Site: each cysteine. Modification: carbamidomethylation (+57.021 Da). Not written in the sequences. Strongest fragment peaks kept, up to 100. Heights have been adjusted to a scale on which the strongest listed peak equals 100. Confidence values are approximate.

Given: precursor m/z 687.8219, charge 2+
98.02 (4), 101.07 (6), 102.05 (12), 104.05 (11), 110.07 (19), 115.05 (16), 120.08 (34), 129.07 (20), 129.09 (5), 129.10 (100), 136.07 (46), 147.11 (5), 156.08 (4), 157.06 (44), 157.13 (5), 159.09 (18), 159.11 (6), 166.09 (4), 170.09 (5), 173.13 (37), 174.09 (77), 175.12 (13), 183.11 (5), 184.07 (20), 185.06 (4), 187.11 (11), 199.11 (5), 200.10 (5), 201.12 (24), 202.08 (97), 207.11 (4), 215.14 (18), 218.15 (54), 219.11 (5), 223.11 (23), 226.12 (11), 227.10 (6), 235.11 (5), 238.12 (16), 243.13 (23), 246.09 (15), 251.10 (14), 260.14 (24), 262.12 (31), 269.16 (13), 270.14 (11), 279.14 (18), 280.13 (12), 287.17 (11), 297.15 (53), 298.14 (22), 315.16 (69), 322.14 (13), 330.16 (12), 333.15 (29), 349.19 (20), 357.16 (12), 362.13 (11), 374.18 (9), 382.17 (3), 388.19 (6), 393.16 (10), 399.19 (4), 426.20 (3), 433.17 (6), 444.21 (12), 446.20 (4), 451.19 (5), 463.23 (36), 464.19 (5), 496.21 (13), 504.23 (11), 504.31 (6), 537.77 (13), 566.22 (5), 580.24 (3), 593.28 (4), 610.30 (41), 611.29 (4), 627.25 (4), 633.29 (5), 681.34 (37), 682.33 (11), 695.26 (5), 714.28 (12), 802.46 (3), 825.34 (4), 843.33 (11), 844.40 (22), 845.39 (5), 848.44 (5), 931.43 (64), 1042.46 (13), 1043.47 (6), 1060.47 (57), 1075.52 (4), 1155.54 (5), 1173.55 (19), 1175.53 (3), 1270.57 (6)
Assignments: 218.15 = y2 +KA, 349.19 = y3 +M, 463.23 = y4 +N, 610.30 = y5 +F, 681.34 = y6 +A, 844.40 = y7 +Y, 931.43 = y8 +S, 1060.47 = y9 +E, 1173.55 = y10 +L, 202.08 = b2 +NS, 315.16 = b3 +L, 444.21 = b4 +E, 201.12 = y2-NH3, 446.20 = y4-NH3, 1042.46 = y9-H2O, 1155.54 = y10-H2O, 184.07 = b2-H2O, 185.06 = b2-NH3, 297.15 = b3-H2O, 298.14 = b3-NH3, 426.20 = b4-H2O, 174.09 = a2, 287.17 = a3, 207.11 = int YA-CO, 215.14 = int LE-CO, 219.11 = int AF, 223.11 = int SY-CO, 235.11 = int YA, 243.13 = int LE, 246.09 = int NM, 251.10 = int SY, 260.14 = int MK, 262.12 = int FN, 322.14 = int SYA, 330.16 = int SLE, 333.15 = int AFN, 374.18 = int NMK, 382.17 = int YAF, 393.16 = int FNM, 102.05 = imm. E, 104.05 = imm. M, 120.08 = imm. F, 136.07 = imm. Y
Match: NSLESYAFNMKA (99%)
Modifications: none
Molecular formula: C60H91N15O20S
Monoisotopic mass: 1373.6286 Da
Intensity explained: 64%
Cleavages seen: 9 of 11
Protein match: Heat shock cognate 71 kDa protein (HSPA8, P11142)
Position in protein: 540-551
Protein's organism: Homo sapiens
Measured neutral mass: 1373.629 Da

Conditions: The origin of the sample is Homo sapiens. The sample: material: urine; method: MStern blot, Q Exactive, 75 min gradient, DDA. MS2 fragmentation method: HCD.